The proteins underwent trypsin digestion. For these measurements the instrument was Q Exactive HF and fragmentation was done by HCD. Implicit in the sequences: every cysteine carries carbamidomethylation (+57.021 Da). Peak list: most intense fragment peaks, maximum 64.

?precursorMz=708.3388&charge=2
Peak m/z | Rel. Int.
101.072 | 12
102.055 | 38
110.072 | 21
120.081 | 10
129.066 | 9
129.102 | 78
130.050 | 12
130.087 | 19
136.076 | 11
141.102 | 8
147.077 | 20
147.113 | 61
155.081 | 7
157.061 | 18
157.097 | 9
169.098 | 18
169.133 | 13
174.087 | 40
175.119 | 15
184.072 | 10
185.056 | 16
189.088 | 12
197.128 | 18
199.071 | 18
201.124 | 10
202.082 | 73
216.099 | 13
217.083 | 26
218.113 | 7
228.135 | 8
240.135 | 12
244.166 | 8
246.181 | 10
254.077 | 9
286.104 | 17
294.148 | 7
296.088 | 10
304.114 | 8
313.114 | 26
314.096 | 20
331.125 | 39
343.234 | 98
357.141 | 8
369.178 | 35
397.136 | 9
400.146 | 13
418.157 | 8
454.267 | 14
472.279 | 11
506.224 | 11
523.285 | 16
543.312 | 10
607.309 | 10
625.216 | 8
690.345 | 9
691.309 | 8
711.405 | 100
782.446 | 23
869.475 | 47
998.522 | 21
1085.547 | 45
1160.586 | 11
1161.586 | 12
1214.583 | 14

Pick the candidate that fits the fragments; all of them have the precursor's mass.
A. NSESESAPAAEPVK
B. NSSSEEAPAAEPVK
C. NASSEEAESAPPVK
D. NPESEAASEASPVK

Option A.

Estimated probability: 99%
Fragment ions: y1 147.113 | y2 246.181 | y3 343.234 | y4 472.279 | y5 543.312 | y7 711.405 | y8 782.446 | y9 869.475 | y10 998.522 | y11 1085.547 | y12 1214.583 | b2 202.082 | b3 331.125 | b4 418.157 | y1-H2O 129.102 | y1-NH3 130.087 | y4-H2O 454.267 | b2-H2O 184.072 | b2-NH3 185.056 | b3-H2O 313.114 | b3-NH3 314.096 | b4-H2O 400.146 | a2 174.087 | int(AP-CO) 141.102 | int(AP) 169.098 | int(PV-CO) 169.133 | int(SE-CO) 189.088 | int(PV) 197.128 | int(SE-H2O) 199.071 | int(SE) 217.083 | int(APA) 240.135 | int(SES-H2O) 286.104 | int(SES) 304.114 | int(PAAE) 369.178 | imm(E) 102.055